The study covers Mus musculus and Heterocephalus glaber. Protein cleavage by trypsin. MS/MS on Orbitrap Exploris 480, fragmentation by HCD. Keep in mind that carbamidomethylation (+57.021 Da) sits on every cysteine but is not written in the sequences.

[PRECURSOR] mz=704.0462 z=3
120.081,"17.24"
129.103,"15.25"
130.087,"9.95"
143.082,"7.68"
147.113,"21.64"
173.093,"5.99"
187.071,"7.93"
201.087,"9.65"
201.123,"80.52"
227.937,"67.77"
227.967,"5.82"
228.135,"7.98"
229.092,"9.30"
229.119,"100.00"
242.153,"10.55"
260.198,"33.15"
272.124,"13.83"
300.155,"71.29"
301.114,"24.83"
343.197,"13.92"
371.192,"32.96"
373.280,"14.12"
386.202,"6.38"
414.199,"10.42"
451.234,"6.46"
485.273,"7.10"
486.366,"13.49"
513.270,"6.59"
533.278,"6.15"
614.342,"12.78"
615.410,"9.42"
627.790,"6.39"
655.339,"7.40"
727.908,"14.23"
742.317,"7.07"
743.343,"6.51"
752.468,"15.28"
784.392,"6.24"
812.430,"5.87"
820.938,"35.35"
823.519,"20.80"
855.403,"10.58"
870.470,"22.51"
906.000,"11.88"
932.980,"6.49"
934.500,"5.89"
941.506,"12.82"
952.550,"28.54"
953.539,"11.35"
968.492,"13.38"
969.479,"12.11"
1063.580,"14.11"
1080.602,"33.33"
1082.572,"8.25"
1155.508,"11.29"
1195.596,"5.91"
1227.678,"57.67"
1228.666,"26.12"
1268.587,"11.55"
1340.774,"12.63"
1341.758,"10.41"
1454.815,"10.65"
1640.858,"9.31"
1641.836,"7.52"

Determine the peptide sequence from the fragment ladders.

The uncharged mass of the precursor at m/z 704.0462 (3+) is 2109.117 Da.

From a start of water plus a proton (19.018), the y ions read from the C-terminal end:
y1 147.113: +128.095 = K
y2 260.198: +113.085 = L/I
y3 373.280: +113.082 = L/I
y4 486.366: +113.086 = L/I
y5 615.410: +129.044 = E
y6 752.468: +137.058 = H
y7 823.519: +71.051 = A
y8 952.550: +129.031 = E
y9 1080.602: +128.052 = Q
y10 1227.678: +147.076 = F
y11 1340.774: +113.096 = L/I
y12 1454.815: +114.041 = N
From the end of the y ladder to the whole peptide (MH+): 655.31 = a gap, not read here

b-ion series, N-terminus onward, starting at 1.007 (a proton):
b2 229.119: +228.112 = a mass that would fit D + L/I, or E + V, or M + P
b3 300.155: +71.036 = A
b4 371.192: +71.037 = A

Across the two ladders, b 371.192 to the complement of y 1454.815: 285.12 = a mass that would fit E + R

Sequence with mass gaps: [228.112 Da]AA[285.12 Da]NLFQEAHELLLK. I and L are not distinguished.

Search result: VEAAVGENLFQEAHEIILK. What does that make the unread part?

228.112 = VE (calculated 228.111)
285.12 = VGE (calculated 285.132)
Total: 2109.111 Da calculated, 2109.117 Da from the precursor.

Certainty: high
Identified fragments: 147.11 (y1); 260.20 (y2); 373.28 (y3); 486.37 (y4); 615.41 (y5); 752.47 (y6); 823.52 (y7); 952.55 (y8); 1080.60 (y9); 1227.68 (y10); 614.34 (y10++); 1340.77 (y11); 1454.82 (y12); 727.91 (y12++); 1640.86 (y14); 820.94 (y14++); 870.47 (y15++); 906.00 (y16++); 941.51 (y17++); 229.12 (b2); 300.16 (b3); 371.19 (b4); 129.10 (y1-H2O); 130.09 (y1-NH3); 1063.58 (y9-NH3); 812.43 (y14-NH3++); 932.98 (y17-NH3++); 201.12 (a2); 343.20 (a4); 143.08 (internal-AA); 173.09 (internal-EA-CO); 187.07 (internal-GE); 201.09 (internal-EA); 228.14 (internal-NL); 272.12 (internal-EAA); 301.11 (internal-GEN); 414.20 (internal-GENL); 451.23 (internal-AHEI); 120.08 (Imm-F)